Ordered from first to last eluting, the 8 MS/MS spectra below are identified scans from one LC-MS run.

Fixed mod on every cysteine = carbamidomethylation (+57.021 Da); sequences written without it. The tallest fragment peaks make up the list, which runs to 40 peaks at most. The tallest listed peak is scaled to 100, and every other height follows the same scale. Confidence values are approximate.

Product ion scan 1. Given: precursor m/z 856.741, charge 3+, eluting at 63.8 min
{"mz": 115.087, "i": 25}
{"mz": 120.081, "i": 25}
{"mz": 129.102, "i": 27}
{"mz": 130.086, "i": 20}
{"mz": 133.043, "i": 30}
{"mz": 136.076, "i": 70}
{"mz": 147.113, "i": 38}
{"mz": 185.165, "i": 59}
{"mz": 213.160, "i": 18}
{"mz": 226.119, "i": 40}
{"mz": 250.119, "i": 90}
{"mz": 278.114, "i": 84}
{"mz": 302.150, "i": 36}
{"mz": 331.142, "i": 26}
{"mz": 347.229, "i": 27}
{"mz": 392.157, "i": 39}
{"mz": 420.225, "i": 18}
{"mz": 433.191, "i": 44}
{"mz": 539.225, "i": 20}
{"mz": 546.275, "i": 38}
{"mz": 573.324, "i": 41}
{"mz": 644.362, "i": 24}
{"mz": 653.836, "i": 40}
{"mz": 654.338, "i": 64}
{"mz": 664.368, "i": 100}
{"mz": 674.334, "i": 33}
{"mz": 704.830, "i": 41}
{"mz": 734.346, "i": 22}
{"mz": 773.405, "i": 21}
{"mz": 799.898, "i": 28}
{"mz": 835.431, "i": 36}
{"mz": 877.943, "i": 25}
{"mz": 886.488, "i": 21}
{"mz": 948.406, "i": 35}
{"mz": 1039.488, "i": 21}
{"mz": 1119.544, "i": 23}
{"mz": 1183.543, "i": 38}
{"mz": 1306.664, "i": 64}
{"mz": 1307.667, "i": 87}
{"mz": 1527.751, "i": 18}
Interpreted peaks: 147.11 -> y1 +K; 347.23 -> y3 +SI; 664.37 -> y6 +PGY; 835.43 -> y8 +GN; 1039.49 -> y10 +GM[Oxidation]; 1183.54 -> y12 +GS; 704.83 -> y14²⁺ +PQ; 213.16 -> b2 +VI; 886.49 -> b8; 129.10 -> y1-H2O; 130.09 -> y1-NH3; 1119.54 -> y12-CH4SO; 185.17 -> a2; 302.15 -> int(PGF); 433.19 -> int(PGFM); 546.28 -> int(PGFMI); 674.33 -> int(PGFMIQ); 120.08 -> immonium F; 133.04 -> immonium C(cam); 136.08 -> immonium Y
Top hit: VIPGFMIQGGCPQGSGM[Oxidation]GNPGYSIK
Confidence: 0.90
Elemental formula: C111H174N30O34S3; Bonds covered: 9 of 24; Species: Dehalobacter restrictus; Measured neutral mass: 2567.201 Da

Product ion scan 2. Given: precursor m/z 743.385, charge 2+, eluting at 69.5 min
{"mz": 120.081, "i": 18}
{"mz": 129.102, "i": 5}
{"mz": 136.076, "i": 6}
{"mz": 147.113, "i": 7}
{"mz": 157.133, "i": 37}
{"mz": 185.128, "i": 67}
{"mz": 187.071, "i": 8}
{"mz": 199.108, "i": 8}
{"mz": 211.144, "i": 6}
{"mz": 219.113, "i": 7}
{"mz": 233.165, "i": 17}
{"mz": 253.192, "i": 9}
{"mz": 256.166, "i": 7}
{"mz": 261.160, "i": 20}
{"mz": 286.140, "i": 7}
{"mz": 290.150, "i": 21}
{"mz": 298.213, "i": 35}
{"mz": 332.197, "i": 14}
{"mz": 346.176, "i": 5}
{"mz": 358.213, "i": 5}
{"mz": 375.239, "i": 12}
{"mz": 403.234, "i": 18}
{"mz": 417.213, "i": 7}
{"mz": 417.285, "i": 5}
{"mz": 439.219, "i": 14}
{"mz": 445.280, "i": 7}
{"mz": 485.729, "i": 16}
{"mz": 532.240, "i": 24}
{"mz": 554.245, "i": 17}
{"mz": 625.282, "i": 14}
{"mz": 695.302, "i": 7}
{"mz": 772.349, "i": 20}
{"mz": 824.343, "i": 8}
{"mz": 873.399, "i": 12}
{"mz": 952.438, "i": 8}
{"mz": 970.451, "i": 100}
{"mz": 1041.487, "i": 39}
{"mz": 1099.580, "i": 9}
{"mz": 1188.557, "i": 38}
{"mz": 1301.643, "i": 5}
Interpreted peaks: 147.11 -> y1 +K; 439.22 -> y3 +YE; 554.25 -> y4 +D; 625.28 -> y5 +A; 772.35 -> y6 +F; 873.40 -> y7 +T; 970.45 -> y8 +P; 485.73 -> y8²⁺; 1041.49 -> y9 +A; 1188.56 -> y10 +F; 1301.64 -> y11 +I; 185.13 -> b2 +AL; 298.21 -> b3 +I; 445.28 -> b4 +F; 129.10 -> y1-H2O; 952.44 -> y8-H2O; 157.13 -> a2; 417.29 -> a4; 187.07 -> int(AD); 199.11 -> int(PT); 219.11 -> int(FA); 233.17 -> int(IF-CO); 261.16 -> int(IF); 332.20 -> int(IFA); 346.18 -> int(PTF); 417.21 -> int(FAPT); 532.24 -> int(PTFAD); 695.30 -> int(PTFADY); 120.08 -> immonium F; 136.08 -> immonium Y
Top hit: ALIFAPTFADYEK
Confidence: 0.99
Elemental formula: C72H104N14O20; Bonds covered: 10 of 12; Species: Dehalobacter restrictus; Measured neutral mass: 1484.755 Da

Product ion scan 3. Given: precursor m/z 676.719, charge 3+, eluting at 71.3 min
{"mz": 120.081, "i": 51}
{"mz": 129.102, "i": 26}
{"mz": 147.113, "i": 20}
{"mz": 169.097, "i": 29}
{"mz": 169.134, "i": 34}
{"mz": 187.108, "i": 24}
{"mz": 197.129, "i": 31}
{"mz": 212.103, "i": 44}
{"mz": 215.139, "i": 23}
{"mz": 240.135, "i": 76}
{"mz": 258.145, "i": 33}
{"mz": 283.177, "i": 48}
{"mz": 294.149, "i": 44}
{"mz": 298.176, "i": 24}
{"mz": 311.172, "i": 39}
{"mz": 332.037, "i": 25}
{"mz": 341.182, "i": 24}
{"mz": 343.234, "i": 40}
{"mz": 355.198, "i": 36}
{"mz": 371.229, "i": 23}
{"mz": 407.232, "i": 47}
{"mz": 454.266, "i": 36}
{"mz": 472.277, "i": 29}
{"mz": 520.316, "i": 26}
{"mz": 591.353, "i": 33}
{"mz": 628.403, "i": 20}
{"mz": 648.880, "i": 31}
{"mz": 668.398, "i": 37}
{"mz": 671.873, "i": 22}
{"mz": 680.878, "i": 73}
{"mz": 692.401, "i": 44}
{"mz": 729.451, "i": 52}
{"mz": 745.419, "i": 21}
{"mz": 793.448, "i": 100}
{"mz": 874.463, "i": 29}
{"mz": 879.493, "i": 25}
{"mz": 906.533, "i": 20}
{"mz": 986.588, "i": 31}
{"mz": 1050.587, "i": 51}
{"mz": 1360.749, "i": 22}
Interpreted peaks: 147.11 -> y1 +K; 294.15 -> y2 +M[Oxidation]; 407.23 -> y3 +L; 520.32 -> y4 +I; 591.35 -> y5 +A; 692.40 -> y6 +T; 793.45 -> y7 +T; 906.53 -> y8 +I; 1050.59 -> y10 +GS; 1360.75 -> y14; 680.88 -> y14²⁺; 187.11 -> b2 +VS; 258.15 -> b3 +A; 371.23 -> b4 +I; 472.28 -> b5 +T; 668.40 -> b7 +PV; 879.49 -> b10 +PGG; 129.10 -> y1-H2O; 628.40 -> y6-CH4SO; 729.45 -> y7-CH4SO; 986.59 -> y10-CH4SO; 648.88 -> y14-CH4SO²⁺; 671.87 -> y14-H2O²⁺; 169.10 -> b2-H2O; 240.14 -> b3-H2O; 454.27 -> b5-H2O; 343.23 -> a4; 169.13 -> int(PV-CO); 197.13 -> int(PV); 212.10 -> int(PGG); 215.14 -> int(IT); 298.18 -> int(TPV); 311.17 -> int(VPGG)
Top hit: VSAITPVPGGVGSITTAILM[Oxidation]K
Confidence: 0.99
Elemental formula: C90H158N22O28S; Bonds covered: 15 of 20; Species: Dehalobacter restrictus; Measured neutral mass: 2027.135 Da

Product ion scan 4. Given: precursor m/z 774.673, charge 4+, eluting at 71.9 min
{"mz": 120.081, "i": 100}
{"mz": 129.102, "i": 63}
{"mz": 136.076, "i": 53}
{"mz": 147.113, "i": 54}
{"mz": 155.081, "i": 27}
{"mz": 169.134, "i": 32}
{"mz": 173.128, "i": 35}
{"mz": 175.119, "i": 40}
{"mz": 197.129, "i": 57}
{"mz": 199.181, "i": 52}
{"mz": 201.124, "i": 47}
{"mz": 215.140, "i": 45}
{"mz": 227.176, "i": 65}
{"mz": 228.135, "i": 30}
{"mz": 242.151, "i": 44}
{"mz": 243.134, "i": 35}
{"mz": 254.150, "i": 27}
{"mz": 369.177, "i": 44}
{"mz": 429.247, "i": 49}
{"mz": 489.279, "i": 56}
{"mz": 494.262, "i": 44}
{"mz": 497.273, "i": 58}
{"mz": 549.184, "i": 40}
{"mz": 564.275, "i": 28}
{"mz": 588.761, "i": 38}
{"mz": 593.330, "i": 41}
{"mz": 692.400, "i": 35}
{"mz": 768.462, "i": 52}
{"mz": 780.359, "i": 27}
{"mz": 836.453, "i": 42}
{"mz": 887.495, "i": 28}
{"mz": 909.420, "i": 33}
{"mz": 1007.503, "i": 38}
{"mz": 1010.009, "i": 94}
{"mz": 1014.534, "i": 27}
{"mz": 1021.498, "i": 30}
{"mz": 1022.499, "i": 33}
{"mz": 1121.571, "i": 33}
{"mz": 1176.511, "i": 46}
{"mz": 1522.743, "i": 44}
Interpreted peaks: 147.11 -> y1 +K; 494.26 -> y4 +FAE; 593.33 -> y5 +V; 692.40 -> y6 +V; 1007.50 -> y9 +DEA; 1522.74 -> y14; 1010.01 -> y19²⁺; 227.18 -> b2 +LL; 768.46 -> b8; 129.10 -> y1-H2O; 199.18 -> a2; 254.15 -> int(GVP); 369.18 -> int(PGVD); 497.27 -> int(PGVDK); 120.08 -> immonium F
Top hit: LLAQSVGVPVIPGVDKPMTSVDEAVVFAEK
Confidence: 0.90
Elemental formula: C140H231N33O43S; Bonds covered: 9 of 29; Species: Dehalobacter restrictus; Measured neutral mass: 3094.663 Da

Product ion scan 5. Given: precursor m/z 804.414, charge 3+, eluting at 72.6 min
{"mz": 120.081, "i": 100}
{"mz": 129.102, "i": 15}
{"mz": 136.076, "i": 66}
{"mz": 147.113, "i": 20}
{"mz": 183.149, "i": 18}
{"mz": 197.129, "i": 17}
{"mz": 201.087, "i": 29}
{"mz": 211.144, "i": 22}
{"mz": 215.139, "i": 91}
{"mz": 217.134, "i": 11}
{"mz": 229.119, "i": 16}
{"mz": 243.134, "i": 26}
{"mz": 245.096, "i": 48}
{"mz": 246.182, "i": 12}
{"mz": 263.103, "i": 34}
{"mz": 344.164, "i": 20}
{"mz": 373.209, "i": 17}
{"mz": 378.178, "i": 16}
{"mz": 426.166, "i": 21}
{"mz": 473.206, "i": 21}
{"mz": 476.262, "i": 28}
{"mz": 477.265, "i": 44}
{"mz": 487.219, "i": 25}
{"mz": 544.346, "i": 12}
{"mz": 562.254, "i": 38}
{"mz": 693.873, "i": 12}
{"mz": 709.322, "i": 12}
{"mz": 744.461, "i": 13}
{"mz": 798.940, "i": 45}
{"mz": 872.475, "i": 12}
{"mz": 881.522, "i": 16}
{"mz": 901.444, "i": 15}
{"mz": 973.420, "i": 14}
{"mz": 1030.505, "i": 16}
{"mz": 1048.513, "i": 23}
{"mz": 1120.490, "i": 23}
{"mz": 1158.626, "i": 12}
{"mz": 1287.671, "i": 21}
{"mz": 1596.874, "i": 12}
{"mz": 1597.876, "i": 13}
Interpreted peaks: 147.11 -> y1 +K; 246.18 -> y2 +V; 544.35 -> y5 +GQI; 744.46 -> y7 +TV; 881.52 -> y8 +H; 1158.63 -> y10 +NY; 1287.67 -> y11 +E; 693.87 -> y12²⁺ +V; 1596.87 -> y14 +PL; 798.94 -> y14²⁺; 872.48 -> y15²⁺ +F; 243.13 -> b2 +EI; 129.10 -> y1-H2O; 487.22 -> b4-H2O; 215.14 -> a2; 183.15 -> int(PL-CO); 211.14 -> int(PL); 229.12 -> int(VE); 263.10 -> int(FD); 426.17 -> int(FDY); 120.08 -> immonium F; 136.08 -> immonium Y; 1597.88 -> y14 isotope
Top hit: EIFDYFPLVENYHTVGQIVK
Confidence: 0.99
Elemental formula: C115H167N25O32; Bonds covered: 11 of 19; Species: Dehalobacter restrictus; Measured neutral mass: 2410.220 Da

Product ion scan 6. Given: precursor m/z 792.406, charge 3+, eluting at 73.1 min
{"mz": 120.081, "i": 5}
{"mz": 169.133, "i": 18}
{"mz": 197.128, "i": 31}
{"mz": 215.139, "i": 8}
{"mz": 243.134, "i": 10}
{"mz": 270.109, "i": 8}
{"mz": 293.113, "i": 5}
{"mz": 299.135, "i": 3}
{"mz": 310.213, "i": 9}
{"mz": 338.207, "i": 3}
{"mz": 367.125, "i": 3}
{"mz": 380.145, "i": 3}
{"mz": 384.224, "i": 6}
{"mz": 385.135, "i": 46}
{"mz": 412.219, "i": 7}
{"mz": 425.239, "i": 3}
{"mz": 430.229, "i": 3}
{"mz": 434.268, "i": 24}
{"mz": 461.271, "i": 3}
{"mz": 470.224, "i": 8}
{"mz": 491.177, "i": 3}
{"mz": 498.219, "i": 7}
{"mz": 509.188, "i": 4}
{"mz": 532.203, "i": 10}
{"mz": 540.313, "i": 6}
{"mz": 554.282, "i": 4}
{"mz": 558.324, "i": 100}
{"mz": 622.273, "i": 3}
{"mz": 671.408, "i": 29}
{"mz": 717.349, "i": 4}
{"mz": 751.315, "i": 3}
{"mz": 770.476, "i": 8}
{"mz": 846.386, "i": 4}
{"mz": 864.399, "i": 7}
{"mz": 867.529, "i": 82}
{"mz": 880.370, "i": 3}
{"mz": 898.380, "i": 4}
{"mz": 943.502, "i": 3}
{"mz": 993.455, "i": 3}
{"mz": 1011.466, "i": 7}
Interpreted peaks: 461.27 -> y5; 558.32 -> y6 +P; 671.41 -> y7 +I; 770.48 -> y8 +V; 867.53 -> y9 +P; 434.27 -> y9²⁺; 243.13 -> b2 +EL; 864.40 -> b7; 1011.47 -> b8 +F; 540.31 -> y6-H2O; 338.21 -> b3-H2O; 425.24 -> b4-H2O; 554.28 -> b5-H2O; 717.35 -> b6-H2O; 846.39 -> b7-H2O; 993.46 -> b8-H2O; 215.14 -> a2; 169.13 -> int(PV-CO); 197.13 -> int(PV); 270.11 -> int(PGD); 293.11 -> int(EY); 299.14 -> int(PGSG); 310.21 -> int(IPV); 380.15 -> int(SEY); 385.14 -> int(PGDD); 412.22 -> int(PGSGL); 498.22 -> int(PGDDI); 509.19 -> int(SEYE); 120.08 -> immonium F
Top hit: ELLSEYEFPGDDIPVIPGSGLK
Confidence: 0.90
Elemental formula: C109H167N23O36; Bonds covered: 8 of 21; Species: Dehalobacter restrictus; Measured neutral mass: 2374.196 Da

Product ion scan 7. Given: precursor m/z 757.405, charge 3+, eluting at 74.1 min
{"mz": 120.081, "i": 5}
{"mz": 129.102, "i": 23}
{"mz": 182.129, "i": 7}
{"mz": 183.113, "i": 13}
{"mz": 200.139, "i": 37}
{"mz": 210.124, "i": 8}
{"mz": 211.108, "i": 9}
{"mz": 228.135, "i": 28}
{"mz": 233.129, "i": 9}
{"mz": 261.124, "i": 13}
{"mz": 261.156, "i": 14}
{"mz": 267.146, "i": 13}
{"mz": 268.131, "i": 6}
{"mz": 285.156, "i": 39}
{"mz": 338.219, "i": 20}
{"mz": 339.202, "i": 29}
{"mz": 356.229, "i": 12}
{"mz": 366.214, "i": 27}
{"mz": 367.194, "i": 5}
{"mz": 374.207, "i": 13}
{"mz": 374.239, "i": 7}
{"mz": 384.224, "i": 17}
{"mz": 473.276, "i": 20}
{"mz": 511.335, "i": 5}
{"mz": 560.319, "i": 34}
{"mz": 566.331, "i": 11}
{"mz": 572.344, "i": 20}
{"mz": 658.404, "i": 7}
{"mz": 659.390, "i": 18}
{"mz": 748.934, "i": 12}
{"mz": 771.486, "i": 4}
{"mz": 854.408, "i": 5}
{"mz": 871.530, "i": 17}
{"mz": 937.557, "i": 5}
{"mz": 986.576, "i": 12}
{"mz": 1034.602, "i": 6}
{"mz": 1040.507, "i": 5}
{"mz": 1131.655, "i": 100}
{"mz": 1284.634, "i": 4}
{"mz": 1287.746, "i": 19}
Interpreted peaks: 854.41 -> y8; 1040.51 -> y10 +SV; 1284.63 -> y12 +PF; 511.34 -> b4; 658.40 -> b5 +F; 771.49 -> b6 +L; 986.58 -> b8 +SQ; 129.10 -> y1-H2O; 261.12 -> y2-NH3; 120.08 -> immonium F
Top hit: RIQIFLSQPFSVAEAFTGMK
Confidence: 0.90
Elemental formula: C105H164N26O28S; Bonds covered: 6 of 19; Species: Dehalobacter restrictus; Measured neutral mass: 2269.193 Da
Probable second peptide in the scan: QVGVPYIVVWLNK [z=2] - 228.14 -> b2; 261.16 -> y2; 285.16 -> b3; 374.24 -> y3; 384.22 -> b4; 560.32 -> y4; 659.39 -> y5; 1034.60 -> y8; 1131.66 -> y9; 1287.75 -> y11

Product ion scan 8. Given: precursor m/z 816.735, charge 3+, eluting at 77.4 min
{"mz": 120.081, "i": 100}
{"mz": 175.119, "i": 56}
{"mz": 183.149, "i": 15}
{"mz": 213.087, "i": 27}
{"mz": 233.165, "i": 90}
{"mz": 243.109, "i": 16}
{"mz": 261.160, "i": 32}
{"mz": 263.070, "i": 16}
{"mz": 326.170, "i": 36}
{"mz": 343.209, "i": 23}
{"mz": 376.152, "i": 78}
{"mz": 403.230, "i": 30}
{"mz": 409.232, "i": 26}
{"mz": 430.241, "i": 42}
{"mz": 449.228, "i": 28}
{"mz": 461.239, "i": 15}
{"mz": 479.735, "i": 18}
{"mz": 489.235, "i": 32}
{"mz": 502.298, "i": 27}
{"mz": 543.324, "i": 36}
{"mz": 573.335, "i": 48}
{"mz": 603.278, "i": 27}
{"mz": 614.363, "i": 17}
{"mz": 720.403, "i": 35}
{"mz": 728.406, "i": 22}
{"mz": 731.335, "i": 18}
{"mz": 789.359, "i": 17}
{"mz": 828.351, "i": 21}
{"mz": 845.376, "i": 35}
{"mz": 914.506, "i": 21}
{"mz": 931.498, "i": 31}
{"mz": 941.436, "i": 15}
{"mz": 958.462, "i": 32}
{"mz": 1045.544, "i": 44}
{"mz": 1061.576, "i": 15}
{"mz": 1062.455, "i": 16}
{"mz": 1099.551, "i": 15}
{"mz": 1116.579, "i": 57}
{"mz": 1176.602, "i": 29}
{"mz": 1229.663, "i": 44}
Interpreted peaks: 175.12 -> y1 +R; 343.21 -> y3 +PA; 430.24 -> y4 +S; 543.32 -> y5 +L; 614.36 -> y6 +A; 728.41 -> y7 +N; 914.51 -> y9 +VS; 1061.58 -> y10 +F; 1176.60 -> y11 +D; 263.07 -> b2 +M[Oxidation]D; 376.15 -> b3 +I; 489.24 -> b4 +I; 603.28 -> b5 +N; 789.36 -> b6 +W; 1062.46 -> b9 +SAD; 461.24 -> a4; 213.09 -> int(DP); 326.17 -> int(DPI); 120.08 -> immonium F
Top hit: M[Oxidation]DIINWSADPIDFVSNALSPAR
Confidence: 0.99
Elemental formula: C108H166N28O35S; Bonds covered: 15 of 21; Species: Dehalobacter restrictus; Measured neutral mass: 2447.183 Da

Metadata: Source organism: Dehalobacter restrictus. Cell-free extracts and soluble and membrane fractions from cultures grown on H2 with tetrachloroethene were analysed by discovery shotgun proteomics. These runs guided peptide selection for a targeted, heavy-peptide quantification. The protease here was trypsin. The measurements used Orbitrap Exploris 480 as the mass spectrometer and HCD for fragmentation.